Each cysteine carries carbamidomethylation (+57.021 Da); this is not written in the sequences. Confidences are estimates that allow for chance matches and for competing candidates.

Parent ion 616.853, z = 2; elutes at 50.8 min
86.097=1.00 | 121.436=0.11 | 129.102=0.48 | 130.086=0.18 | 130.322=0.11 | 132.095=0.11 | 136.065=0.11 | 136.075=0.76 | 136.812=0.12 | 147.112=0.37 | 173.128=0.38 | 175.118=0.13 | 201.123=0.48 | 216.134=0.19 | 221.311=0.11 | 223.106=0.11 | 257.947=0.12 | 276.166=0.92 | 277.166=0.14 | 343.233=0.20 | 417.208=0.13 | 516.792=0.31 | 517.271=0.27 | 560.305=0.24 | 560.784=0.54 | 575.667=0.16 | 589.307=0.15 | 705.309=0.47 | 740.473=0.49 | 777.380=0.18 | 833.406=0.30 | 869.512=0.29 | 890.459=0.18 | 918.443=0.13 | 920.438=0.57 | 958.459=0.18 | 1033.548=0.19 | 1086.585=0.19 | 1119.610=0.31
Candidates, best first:
1) LSYEAGRIPVK, secure, 99%
PTMs: none
Elemental formula: C56H93N15O16
Calculated monoisotopic mass: 1231.6925 Da
Protein: Thiazole synthase (thiG, A0ABM5LUS8)
Position in protein: 230-240
Protein's organism: Bacillus atrophaeus
Order taken from the database: A5-R7, P9-V10
Annotation: [(86.097, "immonium L/I"), (129.102, "y1-H2O"), (130.086, "y1-NH3"), (136.075, "immonium Y"), (147.112, "y1"), (173.128, "a2"), (201.123, "b2"), (343.233, "y3"), (516.792, "y9++"), (560.305, "y10++"), (740.473, "y7"), (777.380, "b7"), (869.512, "y8"), (890.459, "b8"), (1086.585, "b10"), (1119.610, "y10")]

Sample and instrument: Taxonomy: Bacillus atrophaeus ATCC 9372. Sample conditions: strain: ATCC 9372; material: spores; extract: SDS-PAGE single band, trypsin digest. Peptides were generated by digestion with trypsin. The peptides were measured on Q Exactive HF.